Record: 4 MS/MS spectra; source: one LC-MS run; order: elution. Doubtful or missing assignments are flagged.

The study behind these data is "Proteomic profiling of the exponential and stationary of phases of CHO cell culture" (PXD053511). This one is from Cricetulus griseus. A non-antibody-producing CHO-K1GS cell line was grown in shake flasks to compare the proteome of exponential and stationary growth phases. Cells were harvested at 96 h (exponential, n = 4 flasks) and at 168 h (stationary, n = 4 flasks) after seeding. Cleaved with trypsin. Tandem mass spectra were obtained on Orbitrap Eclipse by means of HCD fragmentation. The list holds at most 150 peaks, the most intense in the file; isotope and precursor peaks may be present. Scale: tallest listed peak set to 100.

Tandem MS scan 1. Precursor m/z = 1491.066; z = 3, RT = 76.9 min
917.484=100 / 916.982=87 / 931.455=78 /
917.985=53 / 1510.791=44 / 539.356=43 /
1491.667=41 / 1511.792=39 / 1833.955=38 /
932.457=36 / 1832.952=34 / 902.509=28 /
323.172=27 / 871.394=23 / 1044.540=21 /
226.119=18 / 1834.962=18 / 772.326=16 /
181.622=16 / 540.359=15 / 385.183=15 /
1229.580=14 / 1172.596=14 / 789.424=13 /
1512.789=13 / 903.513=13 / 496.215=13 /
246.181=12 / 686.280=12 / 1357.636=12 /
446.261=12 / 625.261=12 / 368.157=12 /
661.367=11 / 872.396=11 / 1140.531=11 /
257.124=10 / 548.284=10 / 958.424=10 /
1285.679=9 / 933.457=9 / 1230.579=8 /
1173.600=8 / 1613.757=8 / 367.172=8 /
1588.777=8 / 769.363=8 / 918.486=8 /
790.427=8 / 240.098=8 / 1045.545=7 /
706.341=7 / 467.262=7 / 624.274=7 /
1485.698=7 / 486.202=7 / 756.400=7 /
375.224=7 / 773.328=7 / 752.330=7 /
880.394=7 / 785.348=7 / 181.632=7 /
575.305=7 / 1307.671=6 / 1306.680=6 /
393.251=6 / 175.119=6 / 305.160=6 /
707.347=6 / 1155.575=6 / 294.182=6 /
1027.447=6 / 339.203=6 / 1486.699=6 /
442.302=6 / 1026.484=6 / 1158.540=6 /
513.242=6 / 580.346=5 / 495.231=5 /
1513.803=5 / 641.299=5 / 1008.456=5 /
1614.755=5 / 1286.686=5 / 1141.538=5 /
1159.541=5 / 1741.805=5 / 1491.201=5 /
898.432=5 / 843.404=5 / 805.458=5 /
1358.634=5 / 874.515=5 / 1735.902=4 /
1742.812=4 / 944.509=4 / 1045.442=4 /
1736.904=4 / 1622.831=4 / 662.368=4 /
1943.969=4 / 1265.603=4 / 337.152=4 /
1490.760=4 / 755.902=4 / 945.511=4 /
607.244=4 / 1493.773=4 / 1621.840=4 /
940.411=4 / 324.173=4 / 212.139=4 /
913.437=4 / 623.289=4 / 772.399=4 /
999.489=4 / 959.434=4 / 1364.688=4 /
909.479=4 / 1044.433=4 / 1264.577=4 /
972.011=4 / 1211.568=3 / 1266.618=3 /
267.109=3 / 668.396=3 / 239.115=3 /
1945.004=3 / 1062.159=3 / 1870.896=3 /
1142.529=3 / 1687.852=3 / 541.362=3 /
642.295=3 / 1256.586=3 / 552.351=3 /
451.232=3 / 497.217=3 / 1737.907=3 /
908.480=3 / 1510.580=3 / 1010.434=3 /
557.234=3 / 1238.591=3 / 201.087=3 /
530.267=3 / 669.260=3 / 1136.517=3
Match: TQHEEFVSSLAQQQQQQQQQQQPPQPQIQLPQMEAEVK at M+1, more likely than not, 65% / TQHEEFVSSLAQQQQQQQ(+0.98)QQQQPPQPQIQLPQMEAEVK, less likely, 5% / other, less likely, 30%
What each peak is, assuming the first: 201.087 [internal EA], 226.119 [internal QP], 239.115 [internal HE-CO], 240.098 [b4-NH3++], 246.181 [y2], 257.124 [internal QQ], 267.109 [internal HE], 323.172 [internal QPP], 324.173 [internal QPP 13C], 339.203 [internal PQI], 367.172 [b3], 375.224 [y3], 385.183 [internal QQQ], 446.261 [y4], 451.232 [internal QQPP], 467.262 [internal QPQI], 486.202 [internal PQME], 496.215 [b4], 497.217 [b4 13C], 513.242 [internal QQQQ], 548.284 [internal PPQPQ], 575.305 [y5], 580.346 [internal PQIQL], 607.244 [b5-H2O], 625.261 [b5], 661.367 [internal PPQPQI], 662.368 [internal PPQPQI 13C], 686.280 [internal PQMEAE], 706.341 [y6], 707.347 [y6 13C], 755.902 [y13++], 756.400 [y13++ 13C], 772.326 [b6], 773.328 [b6 13C], 843.404 [a7], 871.394 [b7], 872.396 [b7 13C], 913.437 [y8-H2O], 916.982 [y16++], 917.484 [y16++ 13C], 917.985 [y16++ 13C2], 918.486 [y16++ 13C3], 931.455 [y8], 932.457 [y8 13C], 933.457 [y8 13C2], 940.411 [b8-H2O], 958.424 [b8], 959.434 [b8 13C], 972.011 [y17-H2O++], 1027.447 [b9-H2O], 1044.540 [y9], 1045.545 [y9 13C], 1140.531 [b10-H2O], 1141.538 [b10-H2O 13C], 1155.575 [y10-NH3], 1158.540 [b10], 1159.541 [b10 13C], 1172.596 [y10], 1173.600 [y10 13C], 1211.568 [b11-H2O], 1229.580 [b11], 1230.579 [b11 13C], 1285.679 [y11], 1286.686 [y11 13C], 1357.636 [b12], 1358.634 [b12 13C], 1485.698 [b13], 1486.699 [b13 13C], 1493.773 [y13-NH3], 1510.791 [y13], 1511.792 [y13 13C], 1512.789 [y13 13C2], 1513.803 [y13 13C3], 1613.757 [b14], 1614.755 [b14 13C], 1735.902 [y15], 1736.904 [y15 13C], 1737.907 [y15 13C2], 1741.805 [b15], 1742.812 [b15 13C], 1832.952 [y16], 1833.955 [y16 13C], 1834.962 [y16 13C2]

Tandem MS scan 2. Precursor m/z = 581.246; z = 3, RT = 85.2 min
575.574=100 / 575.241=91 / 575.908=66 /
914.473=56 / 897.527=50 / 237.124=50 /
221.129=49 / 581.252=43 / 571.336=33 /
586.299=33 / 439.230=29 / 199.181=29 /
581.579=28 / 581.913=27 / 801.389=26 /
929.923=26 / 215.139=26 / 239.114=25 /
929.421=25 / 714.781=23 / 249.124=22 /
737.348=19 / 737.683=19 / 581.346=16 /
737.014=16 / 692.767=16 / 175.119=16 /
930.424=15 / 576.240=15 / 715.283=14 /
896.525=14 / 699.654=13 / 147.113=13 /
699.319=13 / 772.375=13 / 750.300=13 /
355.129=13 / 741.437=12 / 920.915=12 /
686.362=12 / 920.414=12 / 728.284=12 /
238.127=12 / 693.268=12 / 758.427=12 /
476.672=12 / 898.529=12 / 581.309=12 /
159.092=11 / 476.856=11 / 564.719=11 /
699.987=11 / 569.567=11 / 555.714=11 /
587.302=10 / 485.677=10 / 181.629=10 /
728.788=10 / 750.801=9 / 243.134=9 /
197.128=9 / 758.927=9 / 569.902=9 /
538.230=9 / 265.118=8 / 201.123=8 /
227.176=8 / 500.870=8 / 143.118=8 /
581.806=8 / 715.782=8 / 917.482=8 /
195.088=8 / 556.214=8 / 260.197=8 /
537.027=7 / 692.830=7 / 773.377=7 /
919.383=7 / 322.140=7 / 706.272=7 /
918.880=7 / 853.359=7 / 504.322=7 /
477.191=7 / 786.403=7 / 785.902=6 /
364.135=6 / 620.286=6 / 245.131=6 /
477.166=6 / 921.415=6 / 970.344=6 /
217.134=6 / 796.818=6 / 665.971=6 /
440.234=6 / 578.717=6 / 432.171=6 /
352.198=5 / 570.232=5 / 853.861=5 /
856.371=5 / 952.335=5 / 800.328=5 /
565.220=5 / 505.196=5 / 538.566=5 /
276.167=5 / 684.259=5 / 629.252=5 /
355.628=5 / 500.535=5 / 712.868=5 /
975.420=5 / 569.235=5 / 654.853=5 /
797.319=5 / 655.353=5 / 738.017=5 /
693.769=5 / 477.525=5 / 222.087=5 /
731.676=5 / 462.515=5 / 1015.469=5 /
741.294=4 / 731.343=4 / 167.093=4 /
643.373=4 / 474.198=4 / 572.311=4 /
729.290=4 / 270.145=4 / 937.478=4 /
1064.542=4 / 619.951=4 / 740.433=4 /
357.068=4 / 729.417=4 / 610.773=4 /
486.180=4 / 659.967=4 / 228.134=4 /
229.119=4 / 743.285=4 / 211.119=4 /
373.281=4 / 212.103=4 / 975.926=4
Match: ELAPYDENWFYTR + a calcium ion in place of two protons (+37.947 Da) (site open), highly likely, 90%
What each peak is: 159.092 [Imm-W], 175.119 [y1], 215.139 [a2], 243.134 [b2], 276.167 [y2], 439.230 [y3], 440.234 [y3 13C], 476.856 [y10+++], 477.191 [y10+++ 13C], 477.525 [y10+++ 13C2], 500.535 [y11+++], 500.870 [y11+++ 13C], 538.230 [y12+++], 538.566 [y12+++ 13C], 575.241 [precursor-H2O+++], 575.574 [precursor-H2O+++ 13C], 575.908 [precursor-H2O+++ 13C2], 576.240 [precursor-H2O+++ 13C3], 586.299 [y4], 587.302 [y4 13C], 706.272 [y10-NH3++], 714.781 [y10++], 715.283 [y10++ 13C], 715.782 [y10++ 13C2], 741.294 [y11-H2O++], 750.300 [y11++], 750.801 [y11++ 13C], 772.375 [y5], 773.377 [y5 13C], 952.335 [b8-H2O], 970.344 [b8], 1015.469 [y7]

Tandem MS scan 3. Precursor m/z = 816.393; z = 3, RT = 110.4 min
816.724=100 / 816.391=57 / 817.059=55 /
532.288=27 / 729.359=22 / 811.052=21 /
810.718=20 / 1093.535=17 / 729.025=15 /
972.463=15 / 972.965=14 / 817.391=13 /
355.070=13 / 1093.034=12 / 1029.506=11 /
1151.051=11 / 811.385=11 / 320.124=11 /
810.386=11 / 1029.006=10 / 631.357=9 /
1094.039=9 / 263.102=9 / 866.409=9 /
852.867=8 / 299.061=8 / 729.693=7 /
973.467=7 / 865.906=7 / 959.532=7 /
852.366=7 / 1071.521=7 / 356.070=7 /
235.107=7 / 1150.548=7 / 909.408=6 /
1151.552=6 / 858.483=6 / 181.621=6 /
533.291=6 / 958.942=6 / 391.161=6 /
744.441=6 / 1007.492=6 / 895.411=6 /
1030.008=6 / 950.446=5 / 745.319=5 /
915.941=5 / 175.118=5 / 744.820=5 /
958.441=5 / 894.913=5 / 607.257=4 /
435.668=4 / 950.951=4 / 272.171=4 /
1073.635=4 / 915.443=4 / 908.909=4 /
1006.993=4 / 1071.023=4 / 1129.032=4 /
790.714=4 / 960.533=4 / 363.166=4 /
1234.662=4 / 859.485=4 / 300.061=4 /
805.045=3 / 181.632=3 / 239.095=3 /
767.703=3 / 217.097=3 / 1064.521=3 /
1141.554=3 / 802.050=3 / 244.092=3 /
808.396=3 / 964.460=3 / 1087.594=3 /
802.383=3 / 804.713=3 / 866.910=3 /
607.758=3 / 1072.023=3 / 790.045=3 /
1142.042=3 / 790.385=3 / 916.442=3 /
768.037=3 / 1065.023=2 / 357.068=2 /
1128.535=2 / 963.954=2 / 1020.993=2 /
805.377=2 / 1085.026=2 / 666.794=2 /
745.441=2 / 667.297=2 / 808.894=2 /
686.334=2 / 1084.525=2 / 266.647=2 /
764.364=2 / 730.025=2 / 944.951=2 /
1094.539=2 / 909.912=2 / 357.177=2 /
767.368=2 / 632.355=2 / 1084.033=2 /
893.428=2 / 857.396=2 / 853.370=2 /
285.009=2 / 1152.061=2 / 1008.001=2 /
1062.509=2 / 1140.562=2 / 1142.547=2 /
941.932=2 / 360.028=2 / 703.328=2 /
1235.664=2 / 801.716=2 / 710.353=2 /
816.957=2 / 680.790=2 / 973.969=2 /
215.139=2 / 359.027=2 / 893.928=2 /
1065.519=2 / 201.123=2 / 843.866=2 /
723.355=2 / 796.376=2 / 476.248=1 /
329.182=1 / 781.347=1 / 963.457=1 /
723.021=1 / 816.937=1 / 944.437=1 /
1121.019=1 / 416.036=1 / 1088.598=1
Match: FDGALNVDLTEFQTNLVPYPR with a calcium ion in place of two protons (+37.947 Da) (unlocalised), highly likely, 90%
What each peak is: 175.118 [y1], 215.139 [internal LT], 235.107 [a2], 244.092 [internal DGA], 263.102 [b2], 266.647 [y4++], 272.171 [y2], 320.124 [b3], 329.182 [internal TNL], 357.177 [internal DGAL], 363.166 [a4], 391.161 [b4], 532.288 [y4], 533.291 [y4 13C], 631.357 [y5], 632.355 [y5 13C], 729.025 [y19+++], 729.359 [y19+++ 13C], 729.693 [y19+++ 13C2], 730.025 [y19+++ 13C3], 744.441 [y6], 745.441 [y6 13C], 767.368 [y20+++], 767.703 [y20+++ 13C], 768.037 [y20+++ 13C2], 810.386 [precursor-H2O+++], 810.718 [precursor-NH3+++], 811.052 [precursor-NH3+++ 13C], 811.385 [precursor-NH3+++ 13C2], 816.391 [precursor+++], 816.724 [precursor+++ 13C], 817.059 [precursor+++ 13C2], 817.391 [precursor+++ 13C3], 857.396 [y14-NH3++], 858.483 [y7], 859.485 [y7 13C], 865.906 [y14++], 866.409 [y14++ 13C], 866.910 [y14++ 13C2], 915.443 [y15++], 915.941 [y15++ 13C], 916.442 [y15++ 13C2], 959.532 [y8], 960.533 [y8 13C], 963.457 [y16-H2O++], 963.954 [y16-NH3++], 964.460 [y16-NH3++ 13C], 972.463 [y16++], 972.965 [y16++ 13C], 973.467 [y16++ 13C2], 973.969 [y16++ 13C3], 1029.006 [y17++], 1029.506 [y17++ 13C], 1030.008 [y17++ 13C2], 1064.521 [y18++], 1065.023 [y18++ 13C], 1065.519 [y18++ 13C2], 1084.033 [y19-H2O++], 1084.525 [y19-H2O++ 13C], 1085.026 [y19-H2O++ 13C2], 1087.594 [y9], 1088.598 [y9 13C], 1093.034 [y19++], 1093.535 [y19++ 13C], 1094.039 [y19++ 13C2], 1094.539 [y19++ 13C3], 1142.042 [y20-NH3++], 1142.547 [y20-NH3++ 13C], 1150.548 [y20++], 1151.051 [y20++ 13C], 1151.552 [y20++ 13C2], 1152.061 [y20++ 13C3], 1234.662 [y10], 1235.664 [y10 13C]

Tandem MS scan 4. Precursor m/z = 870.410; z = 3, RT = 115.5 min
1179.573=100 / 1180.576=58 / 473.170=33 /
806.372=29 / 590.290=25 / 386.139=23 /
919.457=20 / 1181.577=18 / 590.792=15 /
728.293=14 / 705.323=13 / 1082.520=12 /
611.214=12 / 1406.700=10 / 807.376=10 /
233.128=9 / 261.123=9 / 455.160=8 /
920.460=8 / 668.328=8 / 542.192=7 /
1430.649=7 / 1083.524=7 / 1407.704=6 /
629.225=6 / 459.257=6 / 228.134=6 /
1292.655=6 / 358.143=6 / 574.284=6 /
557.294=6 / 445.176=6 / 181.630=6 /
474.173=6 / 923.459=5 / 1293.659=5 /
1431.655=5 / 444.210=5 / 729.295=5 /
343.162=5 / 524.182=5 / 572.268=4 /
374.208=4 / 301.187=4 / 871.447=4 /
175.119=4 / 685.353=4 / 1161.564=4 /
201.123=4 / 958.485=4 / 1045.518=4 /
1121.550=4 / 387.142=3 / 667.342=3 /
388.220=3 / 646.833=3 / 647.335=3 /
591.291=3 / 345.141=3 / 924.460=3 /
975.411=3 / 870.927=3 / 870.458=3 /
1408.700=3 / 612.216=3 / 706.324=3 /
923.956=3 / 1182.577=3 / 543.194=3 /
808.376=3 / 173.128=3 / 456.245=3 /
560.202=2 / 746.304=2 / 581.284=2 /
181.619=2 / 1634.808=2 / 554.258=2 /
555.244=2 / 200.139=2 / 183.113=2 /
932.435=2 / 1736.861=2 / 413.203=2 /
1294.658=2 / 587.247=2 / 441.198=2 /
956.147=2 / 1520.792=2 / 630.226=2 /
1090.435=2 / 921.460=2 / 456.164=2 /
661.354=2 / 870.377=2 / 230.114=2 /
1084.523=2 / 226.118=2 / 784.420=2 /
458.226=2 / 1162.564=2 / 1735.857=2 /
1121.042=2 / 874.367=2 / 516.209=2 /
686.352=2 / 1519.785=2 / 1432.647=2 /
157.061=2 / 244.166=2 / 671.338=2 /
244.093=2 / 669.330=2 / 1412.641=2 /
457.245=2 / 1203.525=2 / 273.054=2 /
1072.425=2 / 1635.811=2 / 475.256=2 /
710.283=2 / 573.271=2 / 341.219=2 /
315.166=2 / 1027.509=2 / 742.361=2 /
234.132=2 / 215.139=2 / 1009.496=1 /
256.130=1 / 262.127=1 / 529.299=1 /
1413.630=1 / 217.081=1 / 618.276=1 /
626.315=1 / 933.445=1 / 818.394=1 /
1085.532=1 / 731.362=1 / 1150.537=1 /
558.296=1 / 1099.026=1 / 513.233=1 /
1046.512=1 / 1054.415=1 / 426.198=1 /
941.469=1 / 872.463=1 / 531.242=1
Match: C(+39.99)ELSSSVQTDINLPYLTMDASGPK, more likely than not, 75% / other, less likely, 25%
What each peak is: 173.128 [internal LS-CO], 183.113 [internal LS-H2O], 200.139 [internal VQ-CO], 201.123 [internal LS], 215.139 [internal LT], 217.081 [internal TD], 228.134 [internal VQ], 230.114 [internal QT], 233.128 [internal PY-CO], 234.132 [internal PY-CO 13C], 244.166 [y2], 261.123 [internal PY], 262.127 [internal PY 13C], 273.054 [b2], 301.187 [y3], 315.166 [internal SVQ], 341.219 [internal INL], 343.162 [internal DIN], 345.141 [internal QTD], 358.143 [a3], 374.208 [internal LPY], 386.139 [b3], 387.142 [b3 13C], 388.220 [y4], 444.210 [internal VQTD], 445.176 [a4], 455.160 [b4-H2O], 456.164 [b4-H2O 13C], 456.245 [internal DINL], 458.226 [internal QTDI], 459.257 [y5], 473.170 [b4], 474.173 [b4 13C], 475.256 [internal PYLT], 542.192 [b5-H2O], 543.194 [b5-H2O 13C], 560.202 [b5], 574.284 [y6], 581.284 [y11-H2O++], 590.290 [y11++], 590.792 [y11++ 13C], 591.291 [y11++ 13C2], 629.225 [b6-H2O], 630.226 [b6-H2O 13C], 646.833 [y12++], 647.335 [y12++ 13C], 705.323 [y7], 706.324 [y7 13C], 728.293 [b7-H2O], 729.295 [b7-H2O 13C], 746.304 [b7], 806.372 [y8], 807.376 [y8 13C], 808.376 [y8 13C2], 874.367 [b8], 919.457 [y9], 920.460 [y9 13C], 921.460 [y9 13C2], 923.459 [y17-H2O++], 923.956 [y17-H2O++ 13C], 924.460 [y17-H2O++ 13C2], 975.411 [b9], 1072.425 [b10-H2O], 1082.520 [y10], 1083.524 [y10 13C], 1084.523 [y10 13C2], 1085.532 [y10 13C3], 1090.435 [b10], 1161.564 [y11-H2O], 1162.564 [y11-H2O 13C], 1179.573 [y11], 1180.576 [y11 13C], 1181.577 [y11 13C2], 1182.577 [y11 13C3], 1203.525 [b11], 1292.655 [y12], 1293.659 [y12 13C], 1294.658 [y12 13C2], 1406.700 [y13], 1407.704 [y13 13C], 1408.700 [y13 13C2], 1412.641 [b13-H2O], 1430.649 [b13], 1431.655 [b13 13C], 1432.647 [b13 13C2], 1519.785 [y14], 1520.792 [y14 13C], 1634.808 [y15], 1635.811 [y15 13C], 1735.857 [y16], 1736.861 [y16 13C]